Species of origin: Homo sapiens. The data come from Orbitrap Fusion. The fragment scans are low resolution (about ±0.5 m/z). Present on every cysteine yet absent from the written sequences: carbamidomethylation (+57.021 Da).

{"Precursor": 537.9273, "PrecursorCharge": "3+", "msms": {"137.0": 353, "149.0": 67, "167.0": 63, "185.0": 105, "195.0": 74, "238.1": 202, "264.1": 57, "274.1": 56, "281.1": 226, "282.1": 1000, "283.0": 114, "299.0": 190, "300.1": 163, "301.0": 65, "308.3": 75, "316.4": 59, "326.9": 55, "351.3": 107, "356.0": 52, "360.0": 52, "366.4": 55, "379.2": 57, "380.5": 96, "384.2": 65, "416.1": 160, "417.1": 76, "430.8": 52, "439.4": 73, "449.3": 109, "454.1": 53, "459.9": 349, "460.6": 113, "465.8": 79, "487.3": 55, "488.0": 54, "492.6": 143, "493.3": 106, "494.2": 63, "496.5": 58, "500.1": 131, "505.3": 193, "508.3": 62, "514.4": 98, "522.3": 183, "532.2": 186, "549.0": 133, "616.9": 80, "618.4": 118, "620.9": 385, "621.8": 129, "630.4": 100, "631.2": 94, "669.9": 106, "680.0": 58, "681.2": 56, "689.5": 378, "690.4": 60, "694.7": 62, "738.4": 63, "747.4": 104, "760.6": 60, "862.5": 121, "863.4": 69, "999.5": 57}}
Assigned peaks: 185.0 -> y1 +R(+10.01), 282.1 -> y2 +P, 449.3 -> y3 +S(+79.97), 669.9 -> y11 2+, 738.4 -> y12 2+ +H, 492.6 -> y12 3+, 274.1 -> b2 +K(+8.01)H, 326.9 -> b6 2+, 514.4 -> b9 2+ +DEM, 167.0 -> y1-H2O, 264.1 -> y2-H2O, 351.3 -> y3-H3PO4, 487.3 -> y4-H3PO4, 618.4 -> y5-H3PO4, 747.4 -> y6-H3PO4, 862.5 -> y7-H3PO4, 999.5 -> y8-H3PO4, 620.9 -> y11-H3PO4 2+, 689.5 -> y12-H3PO4 2+, 459.9 -> y12-H3PO4 3+, 616.9 -> b11-H3PO4 2+, 532.2 -> p-H2O 3+, 863.4 -> y7-H3PO4 13C
Best match: K(+8.01)HGLAHDEMK(+8.01)S(+79.97)PR(+10.01)
Match probability: 0.99
Other possibilities: none close
Modified residues: a heavy SILAC label on K1, a heavy SILAC label on K10, phosphorylation on S11 and a heavy SILAC label on R13
Molecular formula: C45[13C]18H105N14[15N]8O22PS
Theoretical neutral mass: 1610.7599 Da
Error: +0.1 ppm
Explained intensity: 48%
Taxon: Homo sapiens